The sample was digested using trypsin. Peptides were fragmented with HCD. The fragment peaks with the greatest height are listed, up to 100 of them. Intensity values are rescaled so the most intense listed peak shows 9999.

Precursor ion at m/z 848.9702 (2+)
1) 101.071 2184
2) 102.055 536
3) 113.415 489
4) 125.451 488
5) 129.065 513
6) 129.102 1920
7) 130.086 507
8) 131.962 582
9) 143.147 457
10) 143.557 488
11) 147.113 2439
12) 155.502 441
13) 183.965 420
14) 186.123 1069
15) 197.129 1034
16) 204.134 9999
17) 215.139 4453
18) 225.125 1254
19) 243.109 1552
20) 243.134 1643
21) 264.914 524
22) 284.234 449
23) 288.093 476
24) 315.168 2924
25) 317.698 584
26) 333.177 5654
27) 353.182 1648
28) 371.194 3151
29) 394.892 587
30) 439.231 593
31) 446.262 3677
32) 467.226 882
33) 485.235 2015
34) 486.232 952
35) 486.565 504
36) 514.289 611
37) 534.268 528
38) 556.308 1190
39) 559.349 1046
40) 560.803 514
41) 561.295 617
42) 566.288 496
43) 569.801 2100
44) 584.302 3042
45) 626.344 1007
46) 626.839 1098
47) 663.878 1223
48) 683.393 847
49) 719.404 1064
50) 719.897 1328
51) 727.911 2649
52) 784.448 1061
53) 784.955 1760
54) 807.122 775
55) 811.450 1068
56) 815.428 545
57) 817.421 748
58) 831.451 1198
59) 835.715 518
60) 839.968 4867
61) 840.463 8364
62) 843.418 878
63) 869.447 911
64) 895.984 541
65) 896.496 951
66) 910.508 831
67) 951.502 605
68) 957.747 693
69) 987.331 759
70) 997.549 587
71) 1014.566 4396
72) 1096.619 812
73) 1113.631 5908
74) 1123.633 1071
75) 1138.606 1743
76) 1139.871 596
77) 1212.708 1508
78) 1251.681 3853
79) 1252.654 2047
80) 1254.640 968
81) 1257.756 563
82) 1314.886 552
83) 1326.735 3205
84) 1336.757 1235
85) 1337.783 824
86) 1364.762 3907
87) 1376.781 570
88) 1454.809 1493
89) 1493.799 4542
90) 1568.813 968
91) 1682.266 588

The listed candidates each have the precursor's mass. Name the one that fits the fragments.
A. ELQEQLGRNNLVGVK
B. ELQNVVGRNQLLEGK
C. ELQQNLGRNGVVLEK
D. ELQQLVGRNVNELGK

Best fit: B
How many b and y ions match? 8 for A, 24 for B, 8 for C and 13 for D.

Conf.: 0.99
Peaks accounted for: 101.071 = imm. Q, 102.055 = a1, 129.102 = y1-H2O, 130.086 = y1-NH3, 147.113 = y1, 186.123 = y2-H2O, 204.134 = y2, 215.139 = a2, 225.125 = b2-H2O, 243.109 = internal-QN, 243.134 = b2, 315.168 = y3-H2O, 333.177 = y3, 353.182 = b3-H2O, 371.194 = b3, 446.262 = y4, 467.226 = b4-H2O, 485.235 = b4, 556.308 = a5, 559.349 = y5, 560.803 = b10-H2O++, 561.295 = b10-NH3++, 566.288 = b5-H2O, 569.801 = b10++, 584.302 = b5, 626.344 = b11++, 663.878 = y12++, 727.911 = y13++, 784.448 = y14++, 784.955 = y14++ isotope, 839.968 = precursor-H2O++, 840.463 = precursor-NH3++, 896.496 = b8, 997.549 = y9-NH3, 1014.566 = y9, 1096.619 = y10-NH3, 1113.631 = y10, 1138.606 = b10, 1212.708 = y11, 1251.681 = b11, 1326.735 = y12, 1364.762 = b12, 1454.809 = y13, 1493.799 = b13